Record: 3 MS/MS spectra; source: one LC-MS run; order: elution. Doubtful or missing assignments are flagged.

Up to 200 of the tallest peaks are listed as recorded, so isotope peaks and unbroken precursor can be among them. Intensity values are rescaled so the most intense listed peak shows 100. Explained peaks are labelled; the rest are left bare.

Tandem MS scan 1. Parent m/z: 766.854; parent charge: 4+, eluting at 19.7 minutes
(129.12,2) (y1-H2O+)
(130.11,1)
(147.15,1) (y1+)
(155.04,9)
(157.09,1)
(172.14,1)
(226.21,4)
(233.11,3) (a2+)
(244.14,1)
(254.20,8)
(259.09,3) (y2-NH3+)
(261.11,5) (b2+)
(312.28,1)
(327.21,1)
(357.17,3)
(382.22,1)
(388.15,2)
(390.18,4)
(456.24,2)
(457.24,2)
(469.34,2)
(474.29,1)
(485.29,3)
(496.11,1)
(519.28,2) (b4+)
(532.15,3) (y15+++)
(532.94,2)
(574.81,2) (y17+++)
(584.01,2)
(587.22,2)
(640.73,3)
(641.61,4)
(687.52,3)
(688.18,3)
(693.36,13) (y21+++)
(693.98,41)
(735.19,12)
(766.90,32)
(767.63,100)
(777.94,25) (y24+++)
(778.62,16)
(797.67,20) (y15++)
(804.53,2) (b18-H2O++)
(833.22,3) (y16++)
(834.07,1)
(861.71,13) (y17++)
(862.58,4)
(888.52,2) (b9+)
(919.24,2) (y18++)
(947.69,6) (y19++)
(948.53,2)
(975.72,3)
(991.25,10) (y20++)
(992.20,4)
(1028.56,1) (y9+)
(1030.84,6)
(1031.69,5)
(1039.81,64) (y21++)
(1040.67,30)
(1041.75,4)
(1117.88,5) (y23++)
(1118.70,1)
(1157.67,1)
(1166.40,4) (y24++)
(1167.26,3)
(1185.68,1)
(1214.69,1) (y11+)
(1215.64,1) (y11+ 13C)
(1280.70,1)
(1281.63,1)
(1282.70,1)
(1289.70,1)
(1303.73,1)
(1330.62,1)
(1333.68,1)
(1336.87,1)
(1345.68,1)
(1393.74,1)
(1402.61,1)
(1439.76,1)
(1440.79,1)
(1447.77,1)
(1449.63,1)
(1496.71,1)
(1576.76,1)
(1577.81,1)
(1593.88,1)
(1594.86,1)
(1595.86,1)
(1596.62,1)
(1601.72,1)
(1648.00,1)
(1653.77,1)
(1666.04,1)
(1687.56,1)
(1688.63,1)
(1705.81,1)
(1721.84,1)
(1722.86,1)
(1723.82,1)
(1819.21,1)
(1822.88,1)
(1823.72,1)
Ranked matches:
1. MEEESGAPGVPSGN[+0.9840]GAPGPKGEGERPAQNEK (confidence 65%)
2. MEEESGAPGVPSGNGAPGPKGEGERPAQN[+0.9840]EK (confidence 15%)
3. MEEESGAPGVPSGNGAPGPKGEGERPAQ[+0.9840]NEK (confidence 10%)
The fragments leave the site open.

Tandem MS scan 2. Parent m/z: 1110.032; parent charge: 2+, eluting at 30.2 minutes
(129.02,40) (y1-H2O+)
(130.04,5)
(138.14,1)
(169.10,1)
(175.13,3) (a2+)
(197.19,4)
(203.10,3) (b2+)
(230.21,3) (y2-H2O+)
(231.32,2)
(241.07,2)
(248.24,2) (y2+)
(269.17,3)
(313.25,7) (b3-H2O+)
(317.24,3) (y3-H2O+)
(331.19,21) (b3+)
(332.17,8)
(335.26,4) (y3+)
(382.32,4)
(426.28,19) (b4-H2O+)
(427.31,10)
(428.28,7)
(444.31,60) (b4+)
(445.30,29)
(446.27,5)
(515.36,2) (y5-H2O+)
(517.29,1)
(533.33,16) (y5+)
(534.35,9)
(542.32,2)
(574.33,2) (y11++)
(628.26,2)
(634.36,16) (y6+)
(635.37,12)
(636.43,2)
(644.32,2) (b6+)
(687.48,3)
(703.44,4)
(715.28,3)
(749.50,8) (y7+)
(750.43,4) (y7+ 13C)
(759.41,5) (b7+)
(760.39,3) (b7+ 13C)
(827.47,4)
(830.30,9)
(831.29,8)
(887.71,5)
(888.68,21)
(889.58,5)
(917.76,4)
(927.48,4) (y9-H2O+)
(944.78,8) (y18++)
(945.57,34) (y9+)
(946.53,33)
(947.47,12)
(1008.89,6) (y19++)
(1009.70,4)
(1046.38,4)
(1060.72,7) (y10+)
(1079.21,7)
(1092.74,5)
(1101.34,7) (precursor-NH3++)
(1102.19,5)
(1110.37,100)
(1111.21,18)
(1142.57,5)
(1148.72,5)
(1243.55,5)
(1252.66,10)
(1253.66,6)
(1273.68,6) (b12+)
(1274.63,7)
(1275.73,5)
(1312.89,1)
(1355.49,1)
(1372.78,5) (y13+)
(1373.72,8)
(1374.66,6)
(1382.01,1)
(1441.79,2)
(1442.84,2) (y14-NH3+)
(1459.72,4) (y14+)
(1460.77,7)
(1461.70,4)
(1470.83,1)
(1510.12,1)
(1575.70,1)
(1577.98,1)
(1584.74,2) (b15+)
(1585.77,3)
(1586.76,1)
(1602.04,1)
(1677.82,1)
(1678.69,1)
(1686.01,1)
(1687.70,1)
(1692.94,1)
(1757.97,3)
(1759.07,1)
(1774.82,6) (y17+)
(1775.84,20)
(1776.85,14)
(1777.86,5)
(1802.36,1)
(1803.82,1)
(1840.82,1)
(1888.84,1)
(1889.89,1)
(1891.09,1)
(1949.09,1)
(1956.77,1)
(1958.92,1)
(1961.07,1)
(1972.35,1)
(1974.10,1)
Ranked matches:
1. TTKIPCDSPQSDPVDTPTSTK picked at isotope +1 (confidence 60%)
2. TTKIPCDSPQ[+0.9840]SDPVDTPTSTK (confidence 40%)
Deamidation and a 13C precursor both add about 1 Da.

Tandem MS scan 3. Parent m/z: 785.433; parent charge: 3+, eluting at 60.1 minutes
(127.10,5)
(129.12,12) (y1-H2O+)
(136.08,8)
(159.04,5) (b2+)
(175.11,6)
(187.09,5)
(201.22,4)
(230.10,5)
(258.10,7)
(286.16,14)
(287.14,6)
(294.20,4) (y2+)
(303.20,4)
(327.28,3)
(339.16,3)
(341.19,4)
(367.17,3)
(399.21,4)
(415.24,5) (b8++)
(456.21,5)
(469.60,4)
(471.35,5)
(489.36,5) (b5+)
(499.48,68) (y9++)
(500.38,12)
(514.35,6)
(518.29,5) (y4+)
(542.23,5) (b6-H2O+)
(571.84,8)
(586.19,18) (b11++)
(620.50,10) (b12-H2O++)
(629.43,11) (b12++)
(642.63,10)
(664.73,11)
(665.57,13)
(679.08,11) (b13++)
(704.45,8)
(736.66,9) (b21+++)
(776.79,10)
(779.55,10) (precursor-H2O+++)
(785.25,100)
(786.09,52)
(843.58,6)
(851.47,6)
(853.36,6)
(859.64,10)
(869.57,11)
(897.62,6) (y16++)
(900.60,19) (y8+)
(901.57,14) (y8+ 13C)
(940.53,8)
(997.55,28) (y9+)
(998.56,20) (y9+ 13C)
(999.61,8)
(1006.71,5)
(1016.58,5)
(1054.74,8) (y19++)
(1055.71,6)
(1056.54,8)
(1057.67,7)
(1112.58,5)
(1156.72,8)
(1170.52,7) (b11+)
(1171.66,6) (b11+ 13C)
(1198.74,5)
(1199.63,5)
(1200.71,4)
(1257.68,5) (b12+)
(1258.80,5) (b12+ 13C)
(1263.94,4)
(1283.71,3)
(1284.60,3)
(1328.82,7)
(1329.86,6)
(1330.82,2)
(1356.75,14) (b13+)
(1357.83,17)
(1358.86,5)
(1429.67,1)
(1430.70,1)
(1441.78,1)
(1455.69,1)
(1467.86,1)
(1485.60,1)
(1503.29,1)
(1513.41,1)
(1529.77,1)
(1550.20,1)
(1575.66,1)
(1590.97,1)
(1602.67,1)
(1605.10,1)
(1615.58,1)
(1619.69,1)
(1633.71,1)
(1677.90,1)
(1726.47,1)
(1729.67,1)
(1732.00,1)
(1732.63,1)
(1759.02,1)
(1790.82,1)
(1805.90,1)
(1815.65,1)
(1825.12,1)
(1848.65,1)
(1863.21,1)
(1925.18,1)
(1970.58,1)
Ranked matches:
1. ASSKDAIRLLDSVPPTAISHFK picked at isotope +1 (confidence 99%)
Calculated monoisotopic mass: 2352.2801 Da
Cleavages seen: 12 of 21
Order taken from the database: A1-S2, K4-D5, I7-R8, L9-D11, P15-I18, S19-H20

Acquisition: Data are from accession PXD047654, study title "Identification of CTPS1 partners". Sample: Homo sapiens. Digestion of the proteins employed trypsin. Acquisition details: instrument Orbitrap Fusion, fragmentation HCD. Fragment masses are of low resolution, good to about 0.5 m/z.